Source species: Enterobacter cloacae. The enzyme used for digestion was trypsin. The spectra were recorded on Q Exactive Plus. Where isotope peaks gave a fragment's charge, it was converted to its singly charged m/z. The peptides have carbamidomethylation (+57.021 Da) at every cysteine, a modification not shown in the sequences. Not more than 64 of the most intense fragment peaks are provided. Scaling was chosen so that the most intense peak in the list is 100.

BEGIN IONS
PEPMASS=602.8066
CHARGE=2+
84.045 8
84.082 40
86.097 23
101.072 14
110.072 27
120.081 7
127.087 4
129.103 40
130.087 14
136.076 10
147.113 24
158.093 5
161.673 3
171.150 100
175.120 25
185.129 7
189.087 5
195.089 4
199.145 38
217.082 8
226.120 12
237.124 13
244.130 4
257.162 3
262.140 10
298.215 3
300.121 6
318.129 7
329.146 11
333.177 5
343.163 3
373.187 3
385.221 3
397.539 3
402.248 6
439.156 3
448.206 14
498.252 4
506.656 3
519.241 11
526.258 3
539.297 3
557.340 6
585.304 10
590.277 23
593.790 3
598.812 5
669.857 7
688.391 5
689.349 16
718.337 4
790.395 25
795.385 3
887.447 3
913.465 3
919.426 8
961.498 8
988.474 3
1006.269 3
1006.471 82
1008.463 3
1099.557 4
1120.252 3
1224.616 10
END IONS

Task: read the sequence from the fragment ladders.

At charge 2+, a precursor m/z of 602.8066 gives a neutral mass of 1203.599 Da.

Stepping through the y ions from the C-terminus, beginning from water plus a proton (19.018):
y1 147.113: +128.095 = K
y2 262.140: +115.027 = D
y3 333.177: +71.037 = A
y4 448.206: +115.029 = D
y5 519.241: +71.035 = A
y6 590.277: +71.036 = A
y7 689.349: +99.072 = V
y8 790.395: +101.046 = T
y10 1006.471: +216.076 = possibly D + T, or E + S
Difference between MH+ and the last y ion: 198.13 = a gap consistent with V + V

Together the steps give <gap 198.13><gap 216.076>TVAADADK, with each open stretch written as its mass.

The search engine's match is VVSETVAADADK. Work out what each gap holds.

198.13: VV, 198.137 by calculation
216.076: SE, 216.075 by calculation
Peptide mass: 1203.598 Da (calculated).

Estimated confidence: 0.99
Matched peaks:
mz,ion
147.11,y1 +K
262.14,y2 +D
333.18,y3 +A
448.21,y4 +D
519.24,y5 +A
590.28,y6 +A
689.35,y7 +V
790.40,y8 +T
1006.47,y10 +SE
199.15,b2 +VV
129.10,y1-18
130.09,y1-17
244.13,y2-18
498.25,b5-18
171.15,a2
189.09,int SE-28
217.08,int SE
300.12,int SET-18
318.13,int SET
329.15,int AADA
84.05,E-18 immonium
84.08,K-17 immonium